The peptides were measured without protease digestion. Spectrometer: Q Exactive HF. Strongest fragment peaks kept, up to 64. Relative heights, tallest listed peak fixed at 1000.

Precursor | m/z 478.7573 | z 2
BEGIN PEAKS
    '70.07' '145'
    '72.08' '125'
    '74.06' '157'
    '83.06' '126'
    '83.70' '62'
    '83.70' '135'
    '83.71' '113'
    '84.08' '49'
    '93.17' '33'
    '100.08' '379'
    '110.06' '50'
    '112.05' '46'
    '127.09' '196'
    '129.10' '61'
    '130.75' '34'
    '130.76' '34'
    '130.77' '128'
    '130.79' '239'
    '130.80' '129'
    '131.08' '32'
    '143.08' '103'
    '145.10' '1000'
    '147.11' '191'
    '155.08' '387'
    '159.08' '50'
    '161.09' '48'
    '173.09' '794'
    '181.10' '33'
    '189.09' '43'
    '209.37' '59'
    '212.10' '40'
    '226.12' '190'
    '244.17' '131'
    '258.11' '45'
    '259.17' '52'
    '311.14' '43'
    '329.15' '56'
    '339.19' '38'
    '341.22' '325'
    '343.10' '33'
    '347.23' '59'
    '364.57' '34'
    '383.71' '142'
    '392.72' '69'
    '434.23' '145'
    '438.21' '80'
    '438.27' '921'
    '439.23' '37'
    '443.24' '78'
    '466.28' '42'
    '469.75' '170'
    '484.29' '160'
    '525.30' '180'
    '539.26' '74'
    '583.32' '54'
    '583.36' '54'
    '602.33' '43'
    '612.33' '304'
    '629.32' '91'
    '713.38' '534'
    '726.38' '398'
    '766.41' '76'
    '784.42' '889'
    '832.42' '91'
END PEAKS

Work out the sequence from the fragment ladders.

Charge 2+ and m/z 478.7573 put the neutral mass of the precursor at 955.500 Da.

y-ion ladder, read starting at the C-terminus, from H2O plus a proton (19.018):
y1 147.11: +128.09 = K
y2 244.17: +97.06 = P
y3 341.22: +97.05 = P
y4 438.27: +97.05 = P
y5 525.30: +87.03 = S
y6 612.33: +87.03 = S
y7 713.38: +101.05 = T
y8 784.42: +71.04 = A
Beyond the last y ion, up to the whole peptide (MH+): 172.09 = possibly A + T (order not shown)

These singly charged ions give only part of the sequence: [gap 172.09]ATSSPPPK.

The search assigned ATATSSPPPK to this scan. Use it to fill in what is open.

Gap 172.09 -> AT (172.085)
The whole peptide comes to 955.497 Da, against 955.500 measured.

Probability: 0.99
What each peak is:
m/z 147.11: y1
m/z 244.17: y2
m/z 341.22: y3
m/z 438.27: y4
m/z 525.30: y5
m/z 612.33: y6
m/z 713.38: y7
m/z 784.42: y8
m/z 173.09: b2
m/z 129.10: y1-H2O
m/z 766.41: y8-H2O
m/z 383.71: y8-H2O++
m/z 434.23: y9-H2O++
m/z 155.08: b2-H2O
m/z 226.12: b3-H2O
m/z 145.10: a2
m/z 469.75: p-H2O++
m/z 161.09: int(TS-CO)
m/z 189.09: int(TS)
m/z 70.07: P immonium
m/z 74.06: T immonium
m/z 84.08: K-NH3 immonium